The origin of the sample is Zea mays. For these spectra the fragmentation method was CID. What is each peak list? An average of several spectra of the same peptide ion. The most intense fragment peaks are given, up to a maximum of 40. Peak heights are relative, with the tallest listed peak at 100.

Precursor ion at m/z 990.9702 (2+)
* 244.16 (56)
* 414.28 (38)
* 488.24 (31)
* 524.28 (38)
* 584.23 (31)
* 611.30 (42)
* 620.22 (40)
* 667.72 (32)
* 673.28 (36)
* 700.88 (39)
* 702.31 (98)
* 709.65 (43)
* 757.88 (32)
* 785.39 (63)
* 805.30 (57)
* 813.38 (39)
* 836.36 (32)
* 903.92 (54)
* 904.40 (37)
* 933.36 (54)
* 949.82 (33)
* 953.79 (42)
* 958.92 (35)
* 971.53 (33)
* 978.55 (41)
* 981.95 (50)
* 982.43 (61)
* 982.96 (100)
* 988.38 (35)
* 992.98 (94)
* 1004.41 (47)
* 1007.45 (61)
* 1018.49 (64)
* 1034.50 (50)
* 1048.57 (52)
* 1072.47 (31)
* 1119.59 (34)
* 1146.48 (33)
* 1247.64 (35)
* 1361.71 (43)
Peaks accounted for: 982.43 (parent-NH3^2), 805.30 (b8), 244.16 (y2), 933.36 (b10), 903.92 (y18^2), 1048.57 (y10), 981.95 (parent-H2O^2), 1004.41 (b11), 1361.71 (y14), 620.22 (b6), 414.28 (y4), 1247.64 (y13), 1119.59 (y11)
ID: SSGC[Carbamidomethyl]LDNAGAAGTLYEAVPK
Estimated confidence: fairly high
Mods: carbamidomethylation on C4
Chemical formula: C83H133N23O31S
Theoretical neutral mass: 1979.9259 Da
Matched intensity: 33%
Bonds covered: 9 of 19
Order taken from the database: G3-D6, G12-E16, A17-V18, P19-K20